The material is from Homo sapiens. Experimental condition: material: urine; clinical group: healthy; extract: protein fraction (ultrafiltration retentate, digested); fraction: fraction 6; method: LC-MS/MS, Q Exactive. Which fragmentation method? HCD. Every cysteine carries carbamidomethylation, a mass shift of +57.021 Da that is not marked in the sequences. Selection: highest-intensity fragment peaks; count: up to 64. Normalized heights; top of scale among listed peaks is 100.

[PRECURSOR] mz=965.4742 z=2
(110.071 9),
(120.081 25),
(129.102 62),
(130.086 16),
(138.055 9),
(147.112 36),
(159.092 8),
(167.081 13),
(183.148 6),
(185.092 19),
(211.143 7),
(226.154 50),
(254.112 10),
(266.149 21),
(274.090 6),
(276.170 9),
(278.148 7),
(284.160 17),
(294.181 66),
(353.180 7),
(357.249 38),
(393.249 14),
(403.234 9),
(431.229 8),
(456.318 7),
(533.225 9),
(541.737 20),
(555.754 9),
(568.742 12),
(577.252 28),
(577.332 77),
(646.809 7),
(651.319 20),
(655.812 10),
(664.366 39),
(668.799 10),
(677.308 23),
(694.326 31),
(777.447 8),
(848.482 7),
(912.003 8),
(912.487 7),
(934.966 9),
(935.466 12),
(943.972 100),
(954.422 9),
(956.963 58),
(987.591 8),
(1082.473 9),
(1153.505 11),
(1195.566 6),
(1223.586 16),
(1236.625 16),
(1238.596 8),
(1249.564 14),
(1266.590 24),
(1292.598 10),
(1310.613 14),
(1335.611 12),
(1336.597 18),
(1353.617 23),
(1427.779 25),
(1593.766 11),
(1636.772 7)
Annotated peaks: 577.332 y5 | 294.181 y2 | 129.102 y1-H2O | 956.963 parent-NH3++ | 664.366 y6 | 147.112 y1 | 694.326 b5 | 577.252 b9++ | 120.081 immonium F | 1266.590 b10 | 677.308 b11++ | 1353.617 b11 | 266.149 int(PSV-H2O) | 541.737 b8++ | 185.092 int(SP) | 1336.597 b11-NH3 | 284.160 int(PSV) | 1236.625 y11 | 130.086 y1-NH3 | 1249.564 b10-NH3 | 393.249 y3 | 167.081 int(SP-H2O) | 568.742 b9-NH3++ | 1335.611 b11-H2O | 1153.505 b9 | 1593.766 y14 | 668.799 b11-NH3++ | 110.071 immonium H | 276.170 y2-H2O | 533.225 b8-NH3++ | 1082.473 b8 | 777.447 y7 | 1238.596 a10 | 431.229 int(PSVF) | 1636.772 b14 | 848.482 y8
Likeliest peptide: [Carbamyl]-HRLEDMEQALSPSVFK
Estimated confidence: 0.99
Formula: C83H132N24O27S | Explained intensity: 64% | Cleavages seen: 9 of 15 | Protein: Plasma protease C1 inhibitor (SERPING1, P05155) | Position in protein: 365-380 | Neutral mass: 1928.934 Da | Order not fixed by the main ion series: H1-R2, L3-D5, M6-Q8, P12-S13